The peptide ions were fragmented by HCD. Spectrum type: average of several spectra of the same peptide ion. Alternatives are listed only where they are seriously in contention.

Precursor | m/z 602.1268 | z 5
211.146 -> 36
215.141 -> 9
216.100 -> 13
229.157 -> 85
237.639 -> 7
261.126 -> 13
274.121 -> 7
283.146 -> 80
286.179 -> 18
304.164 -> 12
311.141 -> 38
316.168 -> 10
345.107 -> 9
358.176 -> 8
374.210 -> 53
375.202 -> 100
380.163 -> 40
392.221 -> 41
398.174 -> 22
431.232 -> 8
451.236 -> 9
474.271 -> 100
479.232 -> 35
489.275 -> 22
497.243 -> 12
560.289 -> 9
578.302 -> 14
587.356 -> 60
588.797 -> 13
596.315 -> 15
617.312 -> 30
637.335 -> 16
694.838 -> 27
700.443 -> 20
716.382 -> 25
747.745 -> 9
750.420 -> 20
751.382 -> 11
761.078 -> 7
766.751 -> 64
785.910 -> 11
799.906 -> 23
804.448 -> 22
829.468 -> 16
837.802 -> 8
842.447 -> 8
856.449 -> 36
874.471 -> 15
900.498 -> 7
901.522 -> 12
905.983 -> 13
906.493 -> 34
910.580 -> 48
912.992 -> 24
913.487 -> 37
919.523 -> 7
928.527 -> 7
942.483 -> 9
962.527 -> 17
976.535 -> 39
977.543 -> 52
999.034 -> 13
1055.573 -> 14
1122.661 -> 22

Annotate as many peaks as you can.
y2 304.164, y3 375.202, y4 474.271, y4^2 237.639, y5 587.356, y6 700.443, y8 910.580, y10 1122.661, y20^3 747.745, y21^3 766.751, y22^3 804.448, b2 311.141, b3 398.174, b4 497.243, b5 596.315, y3-NH3 358.176, y16-NH3^2 919.523, b3-H2O 380.163, b4-H2O 479.232, b5-H2O 578.302, a2 283.146, int. PL 211.146, int. SVV 286.179, int. GGDD 345.107

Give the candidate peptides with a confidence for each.
1. YFSVVIGGDDVQNKKPHPDPLLLVAER | 99%

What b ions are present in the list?
b2, b3, b4 and b5.

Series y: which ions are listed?
y2, y3, y4, y5, y6, y8, y10, y20, y21 and y22.

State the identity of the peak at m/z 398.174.
Identity of m/z 398.174: b3 - the first 3 residues (YFS), charge 1+.